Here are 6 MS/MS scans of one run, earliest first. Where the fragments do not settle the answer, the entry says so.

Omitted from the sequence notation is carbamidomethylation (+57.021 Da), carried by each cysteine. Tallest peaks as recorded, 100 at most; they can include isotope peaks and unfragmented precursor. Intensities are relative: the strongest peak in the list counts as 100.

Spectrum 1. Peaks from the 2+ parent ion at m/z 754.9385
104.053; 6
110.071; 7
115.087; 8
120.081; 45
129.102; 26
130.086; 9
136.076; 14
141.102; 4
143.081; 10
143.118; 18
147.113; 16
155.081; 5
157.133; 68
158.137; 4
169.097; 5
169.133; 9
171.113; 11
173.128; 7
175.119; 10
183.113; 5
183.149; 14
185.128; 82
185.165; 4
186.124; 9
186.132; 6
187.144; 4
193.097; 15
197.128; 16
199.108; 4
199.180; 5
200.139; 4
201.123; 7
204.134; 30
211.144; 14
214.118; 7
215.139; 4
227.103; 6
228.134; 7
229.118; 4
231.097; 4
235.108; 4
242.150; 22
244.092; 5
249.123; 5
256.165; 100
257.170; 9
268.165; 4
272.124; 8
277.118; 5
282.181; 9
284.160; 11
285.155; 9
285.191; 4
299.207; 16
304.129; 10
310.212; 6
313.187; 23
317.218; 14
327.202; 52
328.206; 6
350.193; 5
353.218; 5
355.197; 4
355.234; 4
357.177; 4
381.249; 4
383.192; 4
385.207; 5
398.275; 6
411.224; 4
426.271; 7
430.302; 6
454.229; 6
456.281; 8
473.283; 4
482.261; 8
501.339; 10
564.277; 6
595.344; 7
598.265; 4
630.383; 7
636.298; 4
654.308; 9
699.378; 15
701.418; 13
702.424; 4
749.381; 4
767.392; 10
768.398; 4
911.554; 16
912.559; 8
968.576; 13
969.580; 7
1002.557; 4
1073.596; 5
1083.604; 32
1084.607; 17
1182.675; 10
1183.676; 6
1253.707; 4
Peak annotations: no assignments
Peptide candidates: no peptide assigned
Neutral mass: 1507.862 Da

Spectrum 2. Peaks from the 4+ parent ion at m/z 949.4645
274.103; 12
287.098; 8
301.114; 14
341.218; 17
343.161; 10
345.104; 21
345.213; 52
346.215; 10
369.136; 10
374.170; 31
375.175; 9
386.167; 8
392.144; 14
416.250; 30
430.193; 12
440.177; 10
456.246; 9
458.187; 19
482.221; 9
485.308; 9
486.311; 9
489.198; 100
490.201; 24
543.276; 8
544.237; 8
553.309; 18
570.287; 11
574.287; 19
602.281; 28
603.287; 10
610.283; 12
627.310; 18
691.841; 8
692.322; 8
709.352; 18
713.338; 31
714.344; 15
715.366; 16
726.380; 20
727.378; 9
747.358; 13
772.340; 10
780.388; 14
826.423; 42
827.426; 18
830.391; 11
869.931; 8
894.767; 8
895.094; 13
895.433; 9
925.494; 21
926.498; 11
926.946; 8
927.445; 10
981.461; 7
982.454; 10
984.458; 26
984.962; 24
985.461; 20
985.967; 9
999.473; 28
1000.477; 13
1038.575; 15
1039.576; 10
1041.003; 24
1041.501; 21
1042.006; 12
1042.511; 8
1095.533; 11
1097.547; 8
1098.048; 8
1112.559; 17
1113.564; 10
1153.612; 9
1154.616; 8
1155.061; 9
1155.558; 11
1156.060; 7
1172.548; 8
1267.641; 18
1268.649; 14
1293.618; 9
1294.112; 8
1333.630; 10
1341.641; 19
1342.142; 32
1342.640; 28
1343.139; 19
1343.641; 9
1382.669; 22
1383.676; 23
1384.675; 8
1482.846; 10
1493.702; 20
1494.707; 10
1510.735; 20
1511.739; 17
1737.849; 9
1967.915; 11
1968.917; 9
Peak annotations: no assignments
Peptide candidates: not identified
Neutral mass: 3793.829 Da

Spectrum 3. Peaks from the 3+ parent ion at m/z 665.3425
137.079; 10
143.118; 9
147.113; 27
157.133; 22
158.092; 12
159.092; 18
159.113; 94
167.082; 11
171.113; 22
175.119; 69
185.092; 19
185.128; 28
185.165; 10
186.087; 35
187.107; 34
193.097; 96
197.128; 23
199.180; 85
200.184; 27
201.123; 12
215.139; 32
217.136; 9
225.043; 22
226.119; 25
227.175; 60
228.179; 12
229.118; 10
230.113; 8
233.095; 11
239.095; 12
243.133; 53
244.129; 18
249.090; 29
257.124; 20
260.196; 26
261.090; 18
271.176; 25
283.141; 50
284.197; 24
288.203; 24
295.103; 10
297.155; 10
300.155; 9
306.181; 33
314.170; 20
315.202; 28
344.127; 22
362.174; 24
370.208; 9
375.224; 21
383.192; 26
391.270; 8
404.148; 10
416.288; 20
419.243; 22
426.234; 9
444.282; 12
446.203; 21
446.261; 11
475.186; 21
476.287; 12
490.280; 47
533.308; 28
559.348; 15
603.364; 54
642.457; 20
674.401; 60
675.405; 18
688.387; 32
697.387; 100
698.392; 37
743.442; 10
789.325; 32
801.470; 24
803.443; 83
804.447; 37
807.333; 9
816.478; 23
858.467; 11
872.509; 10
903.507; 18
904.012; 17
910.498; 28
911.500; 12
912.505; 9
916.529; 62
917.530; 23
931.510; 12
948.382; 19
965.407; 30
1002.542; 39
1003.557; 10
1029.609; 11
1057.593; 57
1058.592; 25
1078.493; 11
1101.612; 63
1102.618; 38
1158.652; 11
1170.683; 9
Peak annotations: no assignments
Peptide candidates: not identified
Neutral mass: 1993.006 Da

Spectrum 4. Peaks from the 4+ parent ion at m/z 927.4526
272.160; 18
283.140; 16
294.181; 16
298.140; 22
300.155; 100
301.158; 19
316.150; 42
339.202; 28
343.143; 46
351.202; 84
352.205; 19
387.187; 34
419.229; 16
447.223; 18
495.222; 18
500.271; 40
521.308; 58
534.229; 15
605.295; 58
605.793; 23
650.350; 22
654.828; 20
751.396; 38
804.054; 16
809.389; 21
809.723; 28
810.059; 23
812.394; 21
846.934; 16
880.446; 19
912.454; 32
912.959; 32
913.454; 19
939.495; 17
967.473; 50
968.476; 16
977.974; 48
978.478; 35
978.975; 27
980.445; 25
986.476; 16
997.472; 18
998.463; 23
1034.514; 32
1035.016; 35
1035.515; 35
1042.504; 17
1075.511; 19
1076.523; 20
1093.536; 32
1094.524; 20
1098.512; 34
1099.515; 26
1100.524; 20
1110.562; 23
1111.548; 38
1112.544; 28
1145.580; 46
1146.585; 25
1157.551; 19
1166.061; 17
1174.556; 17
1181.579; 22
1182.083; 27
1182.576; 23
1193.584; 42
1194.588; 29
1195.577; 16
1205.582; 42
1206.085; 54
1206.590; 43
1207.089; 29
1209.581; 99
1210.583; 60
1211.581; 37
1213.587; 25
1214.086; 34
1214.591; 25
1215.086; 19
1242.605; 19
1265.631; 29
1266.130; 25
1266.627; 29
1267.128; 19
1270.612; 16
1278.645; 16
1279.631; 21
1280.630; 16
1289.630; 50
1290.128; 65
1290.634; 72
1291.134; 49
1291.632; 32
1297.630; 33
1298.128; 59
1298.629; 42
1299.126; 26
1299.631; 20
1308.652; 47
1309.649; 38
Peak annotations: no assignments
Peptide candidates: none found
Neutral mass: 3705.781 Da

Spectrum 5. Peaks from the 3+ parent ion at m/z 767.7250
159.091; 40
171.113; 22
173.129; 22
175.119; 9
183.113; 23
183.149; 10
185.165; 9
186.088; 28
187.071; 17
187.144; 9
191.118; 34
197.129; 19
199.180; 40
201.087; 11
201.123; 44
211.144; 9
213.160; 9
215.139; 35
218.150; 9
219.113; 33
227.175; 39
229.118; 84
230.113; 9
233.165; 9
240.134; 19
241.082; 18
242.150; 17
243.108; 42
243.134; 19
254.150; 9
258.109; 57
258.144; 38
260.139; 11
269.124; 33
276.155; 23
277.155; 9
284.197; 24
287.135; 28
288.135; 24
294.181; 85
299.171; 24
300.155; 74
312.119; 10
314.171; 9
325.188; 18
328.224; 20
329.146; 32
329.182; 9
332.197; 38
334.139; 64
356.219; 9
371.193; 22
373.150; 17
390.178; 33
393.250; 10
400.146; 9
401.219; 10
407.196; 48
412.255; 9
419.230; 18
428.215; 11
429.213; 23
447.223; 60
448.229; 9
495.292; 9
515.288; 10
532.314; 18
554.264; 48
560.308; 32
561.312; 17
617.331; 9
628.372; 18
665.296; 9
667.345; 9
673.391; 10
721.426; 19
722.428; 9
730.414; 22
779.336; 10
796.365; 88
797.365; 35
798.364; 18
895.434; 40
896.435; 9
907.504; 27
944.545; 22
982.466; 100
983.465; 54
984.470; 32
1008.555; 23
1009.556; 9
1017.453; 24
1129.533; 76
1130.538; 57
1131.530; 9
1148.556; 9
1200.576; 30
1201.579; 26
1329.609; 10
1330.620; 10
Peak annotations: no assignments
Peptide candidates: no reliable match
Neutral mass: 2300.153 Da
Part of the spectrum fits: LDAFLLGLQEAFSVNQFMEK, 3+, precursor 767.39. Ions: 229.118: b2; 276.155: y2; 300.155: b3; 407.196: y3; 447.223: b4; 554.264: y4; 560.308: b5; 673.391: b6; 730.414: b7; 796.365: y6; 895.434: y7; 982.466: y8; 1129.533: y9; 1200.576: y10; 1329.609: y11

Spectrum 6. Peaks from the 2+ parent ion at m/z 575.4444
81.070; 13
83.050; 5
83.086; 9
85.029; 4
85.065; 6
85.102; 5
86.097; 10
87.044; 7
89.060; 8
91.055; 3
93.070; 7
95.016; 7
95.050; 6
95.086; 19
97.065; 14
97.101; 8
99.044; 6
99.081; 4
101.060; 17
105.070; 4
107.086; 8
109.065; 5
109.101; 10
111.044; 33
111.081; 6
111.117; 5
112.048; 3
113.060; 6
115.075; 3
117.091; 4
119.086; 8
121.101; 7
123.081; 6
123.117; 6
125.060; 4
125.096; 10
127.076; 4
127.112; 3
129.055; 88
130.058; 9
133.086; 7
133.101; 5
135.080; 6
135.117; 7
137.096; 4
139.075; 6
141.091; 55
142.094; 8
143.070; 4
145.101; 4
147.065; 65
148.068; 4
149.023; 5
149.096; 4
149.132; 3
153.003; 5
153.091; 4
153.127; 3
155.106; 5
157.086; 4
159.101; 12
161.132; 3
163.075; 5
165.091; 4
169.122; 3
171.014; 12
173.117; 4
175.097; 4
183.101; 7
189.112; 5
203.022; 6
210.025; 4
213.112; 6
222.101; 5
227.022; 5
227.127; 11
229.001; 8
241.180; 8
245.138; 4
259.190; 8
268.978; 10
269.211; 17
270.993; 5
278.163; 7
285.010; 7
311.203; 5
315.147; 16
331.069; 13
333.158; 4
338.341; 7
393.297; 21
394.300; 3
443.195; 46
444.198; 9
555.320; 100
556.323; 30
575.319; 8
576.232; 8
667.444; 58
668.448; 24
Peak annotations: no assignments
Peptide candidates: unknown
Neutral mass: 1148.874 Da

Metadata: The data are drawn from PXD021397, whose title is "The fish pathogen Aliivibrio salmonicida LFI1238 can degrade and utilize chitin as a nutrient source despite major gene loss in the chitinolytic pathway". Source organism: Aliivibrio salmonicida LFI1238. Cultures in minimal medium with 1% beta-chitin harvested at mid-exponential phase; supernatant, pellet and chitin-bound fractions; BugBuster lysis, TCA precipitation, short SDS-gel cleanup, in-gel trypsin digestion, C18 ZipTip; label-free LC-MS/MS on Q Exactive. Sample conditions: strain: LFI1238; medium: minimal medium with 1% beta-chitin as sole carbon source; time: mid-exponential phase. Proteins were digested with trypsin. MS instrument: Q Exactive | fragmentation: HCD.